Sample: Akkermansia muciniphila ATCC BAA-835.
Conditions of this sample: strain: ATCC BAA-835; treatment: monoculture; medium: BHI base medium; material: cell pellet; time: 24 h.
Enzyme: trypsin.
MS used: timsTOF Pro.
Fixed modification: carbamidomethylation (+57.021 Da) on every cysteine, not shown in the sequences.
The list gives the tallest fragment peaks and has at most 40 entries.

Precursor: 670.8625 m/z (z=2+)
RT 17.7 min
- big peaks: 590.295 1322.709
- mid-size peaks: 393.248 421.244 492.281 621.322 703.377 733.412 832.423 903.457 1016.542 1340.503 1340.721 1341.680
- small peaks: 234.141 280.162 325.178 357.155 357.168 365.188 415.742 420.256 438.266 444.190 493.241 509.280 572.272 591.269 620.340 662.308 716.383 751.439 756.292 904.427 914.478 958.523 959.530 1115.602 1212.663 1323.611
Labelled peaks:
m/z 234.14: y2
m/z 365.19: y3
m/z 420.26: b4-H2O
m/z 421.24: b4-NH3
m/z 438.27: b4
m/z 444.19: internal-PQMS
m/z 492.28: b5-NH3
m/z 493.24: y4
m/z 590.30: y5
m/z 620.34: b6-H2O
m/z 621.32: b6-NH3
m/z 703.38: y6
m/z 733.41: b7-H2O
m/z 751.44: b7
m/z 832.42: y7
m/z 903.46: y8
m/z 958.52: b9-H2O
m/z 959.53: b9-NH3
m/z 1016.54: y9
m/z 1115.60: y10
m/z 1212.66: y11
m/z 1340.72: prec
First choice: QPVIAELPQMSK, 0.99
Modified residues: none
Chemical formula: C59H101N15O18S
Monoisotopic mass: 1339.7170 Da
Precursor mass error: -4.9 ppm
Matched intensity: 50%
Protein match: non-specific protein-tyrosine kinase (Amuc_2078, B2UPB6)
Residues: 541-552
Protein's organism: Akkermansia muciniphila
Observed mass: 1339.710 Da
Order not fixed by the main ion series: S11-K12